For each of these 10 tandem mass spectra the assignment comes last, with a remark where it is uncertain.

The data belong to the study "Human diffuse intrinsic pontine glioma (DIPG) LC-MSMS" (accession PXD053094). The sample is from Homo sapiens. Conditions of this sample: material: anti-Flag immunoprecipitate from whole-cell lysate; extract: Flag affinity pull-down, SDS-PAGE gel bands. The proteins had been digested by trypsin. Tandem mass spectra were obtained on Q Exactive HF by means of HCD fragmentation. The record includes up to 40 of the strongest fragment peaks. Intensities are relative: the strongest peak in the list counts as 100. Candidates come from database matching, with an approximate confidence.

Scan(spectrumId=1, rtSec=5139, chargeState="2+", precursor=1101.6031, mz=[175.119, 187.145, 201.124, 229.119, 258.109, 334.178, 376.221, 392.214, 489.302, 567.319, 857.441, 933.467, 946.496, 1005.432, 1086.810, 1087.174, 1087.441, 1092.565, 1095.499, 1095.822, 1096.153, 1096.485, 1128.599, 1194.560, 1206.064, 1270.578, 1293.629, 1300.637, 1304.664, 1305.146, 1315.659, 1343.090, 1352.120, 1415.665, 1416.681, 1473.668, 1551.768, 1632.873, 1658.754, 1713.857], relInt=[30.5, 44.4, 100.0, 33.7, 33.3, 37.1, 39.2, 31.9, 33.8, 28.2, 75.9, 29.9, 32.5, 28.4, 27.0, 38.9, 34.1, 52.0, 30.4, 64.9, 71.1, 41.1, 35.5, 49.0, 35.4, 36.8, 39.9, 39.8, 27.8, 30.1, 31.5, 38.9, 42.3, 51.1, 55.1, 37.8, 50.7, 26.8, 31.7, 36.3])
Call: KLGGTIDDC[+71.0371]ELVEGLVLTQK
Reliability: weak, 60%
Other possibilities: n/a
Assigned peaks: 376.221 -> y3, 489.302 -> y4, 857.441 -> b16(2+), 1092.565 -> precursor-H2O(2+), 1315.659 -> b12, 1713.857 -> b16

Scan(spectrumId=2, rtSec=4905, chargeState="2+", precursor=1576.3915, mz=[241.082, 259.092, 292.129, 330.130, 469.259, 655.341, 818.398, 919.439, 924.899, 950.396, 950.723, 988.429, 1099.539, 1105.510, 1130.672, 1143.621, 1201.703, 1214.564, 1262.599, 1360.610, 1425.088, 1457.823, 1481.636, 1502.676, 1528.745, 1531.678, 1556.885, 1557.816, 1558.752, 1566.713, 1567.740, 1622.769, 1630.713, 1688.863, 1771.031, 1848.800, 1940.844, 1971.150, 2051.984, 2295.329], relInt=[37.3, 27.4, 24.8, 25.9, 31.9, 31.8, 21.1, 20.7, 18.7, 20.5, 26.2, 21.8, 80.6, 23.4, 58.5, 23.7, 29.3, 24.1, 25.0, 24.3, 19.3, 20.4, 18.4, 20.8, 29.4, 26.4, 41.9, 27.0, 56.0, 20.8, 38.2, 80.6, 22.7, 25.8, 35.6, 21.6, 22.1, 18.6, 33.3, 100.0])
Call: IIQTAQTTPVQTVTIVQQAPLGQHQLPIK
Reliability: strong, 90%
Other possibilities: n/a
Assigned peaks: 1130.672 -> y10, 1201.703 -> y11, 1457.823 -> y13, 1556.885 -> y14, 1771.031 -> y16, 1971.150 -> y18, 2295.329 -> y21

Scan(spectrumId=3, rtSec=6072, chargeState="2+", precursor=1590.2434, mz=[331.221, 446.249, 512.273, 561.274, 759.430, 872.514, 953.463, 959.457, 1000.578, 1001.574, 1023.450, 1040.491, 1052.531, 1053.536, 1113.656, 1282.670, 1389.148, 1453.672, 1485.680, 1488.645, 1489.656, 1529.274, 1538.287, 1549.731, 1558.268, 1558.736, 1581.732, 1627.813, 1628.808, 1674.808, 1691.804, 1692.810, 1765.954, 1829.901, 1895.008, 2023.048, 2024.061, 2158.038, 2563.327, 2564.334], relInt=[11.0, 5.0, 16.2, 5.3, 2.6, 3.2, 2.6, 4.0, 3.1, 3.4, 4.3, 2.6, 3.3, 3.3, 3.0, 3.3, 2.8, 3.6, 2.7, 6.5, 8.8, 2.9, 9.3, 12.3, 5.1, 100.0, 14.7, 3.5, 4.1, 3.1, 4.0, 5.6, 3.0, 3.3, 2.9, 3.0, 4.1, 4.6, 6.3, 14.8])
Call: LPESENLQEFWDNLIGGVDM[+15.9949]VTDDDRR
Reliability: weak, 60%
Other possibilities: n/a
Assigned peaks: 331.221 -> y2, 446.249 -> y3, 561.274 -> y4, 959.457 -> y8-CH4SO, 1023.450 -> y8, 1040.491 -> b9, 1581.732 -> precursor-NH3(2+), 1627.813 -> y15-CH4SO, 1628.808 -> y15-CH4SO iso1, 1691.804 -> y15, 1692.810 -> y15 iso1

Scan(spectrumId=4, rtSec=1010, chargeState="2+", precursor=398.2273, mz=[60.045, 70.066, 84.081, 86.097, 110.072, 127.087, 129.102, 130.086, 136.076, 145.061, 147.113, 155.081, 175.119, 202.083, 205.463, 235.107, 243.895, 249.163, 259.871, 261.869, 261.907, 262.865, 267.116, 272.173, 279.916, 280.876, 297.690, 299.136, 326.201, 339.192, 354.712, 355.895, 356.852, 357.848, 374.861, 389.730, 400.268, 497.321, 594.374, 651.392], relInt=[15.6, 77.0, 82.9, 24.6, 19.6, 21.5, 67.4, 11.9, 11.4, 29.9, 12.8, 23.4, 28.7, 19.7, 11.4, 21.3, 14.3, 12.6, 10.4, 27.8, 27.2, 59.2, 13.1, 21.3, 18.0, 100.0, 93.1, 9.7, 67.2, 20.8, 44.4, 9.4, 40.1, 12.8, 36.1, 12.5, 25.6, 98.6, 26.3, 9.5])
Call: SGGPPPKR
Reliability: very strong, 99%
Other possibilities: n/a
Assigned peaks: 60.045 -> a1, 70.066 -> immonium P, 84.081 -> immonium K-NH3, 127.087 -> int. GP-CO, 145.061 -> b2, 155.081 -> int. GP, 175.119 -> y1, 202.083 -> b3, 249.163 -> y4(2+), 297.690 -> y5(2+), 299.136 -> b4, 326.201 -> y6(2+), 354.712 -> y7(2+), 400.268 -> y3, 497.321 -> y4, 594.374 -> y5, 651.392 -> y6

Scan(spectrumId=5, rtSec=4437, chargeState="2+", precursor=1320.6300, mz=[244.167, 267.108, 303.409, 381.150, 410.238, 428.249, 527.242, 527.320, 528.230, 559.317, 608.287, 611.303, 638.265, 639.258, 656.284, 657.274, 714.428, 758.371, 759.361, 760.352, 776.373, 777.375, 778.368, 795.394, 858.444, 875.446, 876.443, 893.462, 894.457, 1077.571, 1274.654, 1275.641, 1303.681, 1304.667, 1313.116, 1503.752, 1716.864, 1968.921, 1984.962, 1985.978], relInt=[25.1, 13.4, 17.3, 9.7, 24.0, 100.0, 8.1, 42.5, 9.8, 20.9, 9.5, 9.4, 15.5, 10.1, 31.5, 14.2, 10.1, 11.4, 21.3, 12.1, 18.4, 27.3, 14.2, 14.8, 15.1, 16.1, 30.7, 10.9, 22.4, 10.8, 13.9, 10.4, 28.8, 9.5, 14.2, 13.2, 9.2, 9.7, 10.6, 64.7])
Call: EHNFQPGDNVEVC[+71.0371]EGELINLQGK
Reliability: strong, 90%
Other possibilities: n/a
Assigned peaks: 267.108 -> b2, 381.150 -> b3, 428.249 -> y4-NH3, 527.242 -> int. HNFQ, 528.230 -> b4, 559.317 -> y5, 638.265 -> b5-H2O, 639.258 -> b5-NH3, 656.284 -> b5, 858.444 -> y15(2+), 1274.654 -> y11, 1984.962 -> y18

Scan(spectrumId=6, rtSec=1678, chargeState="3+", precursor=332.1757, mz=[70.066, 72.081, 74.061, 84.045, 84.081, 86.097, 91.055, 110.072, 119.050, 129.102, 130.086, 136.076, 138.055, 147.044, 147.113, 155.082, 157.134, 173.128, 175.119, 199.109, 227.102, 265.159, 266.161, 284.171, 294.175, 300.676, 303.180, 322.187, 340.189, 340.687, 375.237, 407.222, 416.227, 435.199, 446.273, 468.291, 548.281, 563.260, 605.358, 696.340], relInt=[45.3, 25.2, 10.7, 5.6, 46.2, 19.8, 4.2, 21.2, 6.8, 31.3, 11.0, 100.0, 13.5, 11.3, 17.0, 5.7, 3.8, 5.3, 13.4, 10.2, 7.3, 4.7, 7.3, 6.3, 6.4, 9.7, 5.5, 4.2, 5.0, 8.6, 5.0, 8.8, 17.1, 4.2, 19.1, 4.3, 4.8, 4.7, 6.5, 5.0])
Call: YPEHAIHK
Reliability: very strong, 99%
Other possibilities: n/a
Assigned peaks: 70.066 -> immonium P, 74.061 -> y1(2+), 84.045 -> immonium E-H2O, 84.081 -> immonium K-NH3, 86.097 -> immonium L/I, 110.072 -> immonium H, 129.102 -> y1-H2O, 130.086 -> y1-NH3, 136.076 -> immonium Y, 147.113 -> y1, 199.109 -> int. PE-CO, 227.102 -> int. PE, 266.161 -> y2-H2O, 284.171 -> y2, 303.180 -> y5(2+), 322.187 -> int. HAI, 407.222 -> y7-H2O(2+), 416.227 -> y7(2+), 435.199 -> int. PEHA, 468.291 -> y4, 548.281 -> int. PEHAI, 605.358 -> y5

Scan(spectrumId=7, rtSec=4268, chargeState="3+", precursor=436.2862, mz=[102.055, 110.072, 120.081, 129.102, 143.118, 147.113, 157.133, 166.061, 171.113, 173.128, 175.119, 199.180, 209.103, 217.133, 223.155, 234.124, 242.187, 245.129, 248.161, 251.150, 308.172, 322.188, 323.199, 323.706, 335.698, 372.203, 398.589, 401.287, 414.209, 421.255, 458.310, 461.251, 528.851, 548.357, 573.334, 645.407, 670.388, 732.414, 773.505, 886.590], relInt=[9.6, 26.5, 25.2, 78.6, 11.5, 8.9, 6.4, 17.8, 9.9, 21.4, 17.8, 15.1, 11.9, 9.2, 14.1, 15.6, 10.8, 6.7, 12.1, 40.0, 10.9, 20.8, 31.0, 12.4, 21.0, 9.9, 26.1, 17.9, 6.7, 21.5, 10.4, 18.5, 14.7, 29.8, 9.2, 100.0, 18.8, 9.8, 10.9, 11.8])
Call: LHAVLKPFLLR
Reliability: very strong, 99%
Other possibilities: n/a
Assigned peaks: 110.072 -> immonium H, 120.081 -> immonium F, 143.118 -> int. AV-CO, 171.113 -> int. AV, 175.119 -> y1, 209.103 -> int. HA, 217.133 -> int. PF-CO, 223.155 -> a2, 242.187 -> int. LK, 245.129 -> int. PF, 251.150 -> b2, 308.172 -> int. HAV, 322.188 -> b3, 398.589 -> y10(3+), 401.287 -> y3, 421.255 -> b4, 528.851 -> y9(2+), 548.357 -> y4, 645.407 -> y5, 773.505 -> y6, 886.590 -> y7

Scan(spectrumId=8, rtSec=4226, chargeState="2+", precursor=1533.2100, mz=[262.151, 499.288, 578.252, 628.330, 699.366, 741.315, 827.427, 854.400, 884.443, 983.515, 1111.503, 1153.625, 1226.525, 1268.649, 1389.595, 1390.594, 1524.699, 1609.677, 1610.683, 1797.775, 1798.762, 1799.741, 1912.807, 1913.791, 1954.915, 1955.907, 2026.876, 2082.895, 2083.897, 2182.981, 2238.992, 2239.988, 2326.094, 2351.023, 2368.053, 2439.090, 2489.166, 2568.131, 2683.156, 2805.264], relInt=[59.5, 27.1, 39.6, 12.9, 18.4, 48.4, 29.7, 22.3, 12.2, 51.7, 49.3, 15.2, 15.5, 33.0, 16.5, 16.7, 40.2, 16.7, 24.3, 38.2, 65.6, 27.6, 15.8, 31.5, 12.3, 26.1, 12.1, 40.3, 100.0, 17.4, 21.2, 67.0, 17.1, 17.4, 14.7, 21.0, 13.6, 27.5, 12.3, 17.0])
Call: KAALDEAQGVGLDSTGYYDQEIYGGSDSR
Reliability: very strong, 99%
Other possibilities: n/a
Assigned peaks: 262.151 -> y2, 499.288 -> b5, 578.252 -> y6, 628.330 -> b6, 699.366 -> b7, 741.315 -> y7, 827.427 -> b8, 854.400 -> y8, 884.443 -> b9, 983.515 -> b10, 1111.503 -> y10, 1153.625 -> b12, 1226.525 -> y11, 1268.649 -> b13, 1389.595 -> y12, 1390.594 -> y12 iso1, 1524.699 -> precursor-NH3(2+), 1609.677 -> y14, 1610.683 -> y14 iso1, 1797.775 -> y16, 1954.915 -> b19, 1955.907 -> b19 iso1, 2082.895 -> y19, 2238.992 -> y21

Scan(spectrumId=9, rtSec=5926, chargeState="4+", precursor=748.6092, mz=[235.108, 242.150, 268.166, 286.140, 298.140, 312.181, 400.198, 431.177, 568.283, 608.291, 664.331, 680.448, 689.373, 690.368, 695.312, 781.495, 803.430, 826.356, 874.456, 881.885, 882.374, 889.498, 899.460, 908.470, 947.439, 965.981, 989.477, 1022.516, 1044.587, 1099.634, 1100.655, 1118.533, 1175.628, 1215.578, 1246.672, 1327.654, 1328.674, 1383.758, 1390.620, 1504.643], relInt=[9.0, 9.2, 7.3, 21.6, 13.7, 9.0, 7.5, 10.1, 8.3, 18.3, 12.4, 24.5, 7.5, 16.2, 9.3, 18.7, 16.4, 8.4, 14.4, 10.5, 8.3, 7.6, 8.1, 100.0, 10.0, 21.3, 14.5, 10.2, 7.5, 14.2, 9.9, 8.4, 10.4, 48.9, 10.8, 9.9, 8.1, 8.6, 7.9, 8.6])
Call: GLDFPAVNWVLQFDC[+71.0371]PEDANTYIHR
Reliability: strong, 90%
Other possibilities: n/a
Assigned peaks: 268.166 -> int. PAV, 286.140 -> b3, 312.181 -> y2, 400.198 -> int. VNW, 608.291 -> y10(2+), 689.373 -> y5, 695.312 -> y11(2+), 803.430 -> y6, 826.356 -> y13(2+), 874.456 -> y7, 881.885 -> y14-NH3(2+), 989.477 -> y8, 1118.533 -> y9, 1215.578 -> y10, 1504.643 -> y12

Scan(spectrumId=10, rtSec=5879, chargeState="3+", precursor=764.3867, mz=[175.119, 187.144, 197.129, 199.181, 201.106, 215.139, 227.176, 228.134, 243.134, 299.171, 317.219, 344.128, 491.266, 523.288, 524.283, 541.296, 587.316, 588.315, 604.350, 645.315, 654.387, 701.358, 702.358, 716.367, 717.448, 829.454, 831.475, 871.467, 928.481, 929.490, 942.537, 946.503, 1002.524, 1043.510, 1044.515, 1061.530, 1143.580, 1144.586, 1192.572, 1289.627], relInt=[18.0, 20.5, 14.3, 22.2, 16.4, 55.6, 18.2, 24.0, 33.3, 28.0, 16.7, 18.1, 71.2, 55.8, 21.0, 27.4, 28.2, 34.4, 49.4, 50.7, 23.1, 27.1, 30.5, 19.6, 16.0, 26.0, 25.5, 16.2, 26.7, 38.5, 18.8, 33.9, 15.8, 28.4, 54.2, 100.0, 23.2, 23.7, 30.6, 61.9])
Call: ELLNALFSNPMDDNLIC[+71.0371]AVK
Reliability: very strong, 99%
Other possibilities: n/a
Assigned peaks: 199.181 -> int. LL-CO, 215.139 -> a2, 227.176 -> int. LL, 228.134 -> int. LN, 243.134 -> b2, 299.171 -> int. LNA, 317.219 -> y3, 344.128 -> int. PMD, 491.266 -> y4, 523.288 -> b5-H2O, 541.296 -> b5, 604.350 -> y5, 645.315 -> y11(2+), 654.387 -> b6, 831.475 -> y7, 946.503 -> y8, 1002.524 -> b9, 1043.510 -> y9-H2O, 1061.530 -> y9, 1192.572 -> y10, 1289.627 -> y11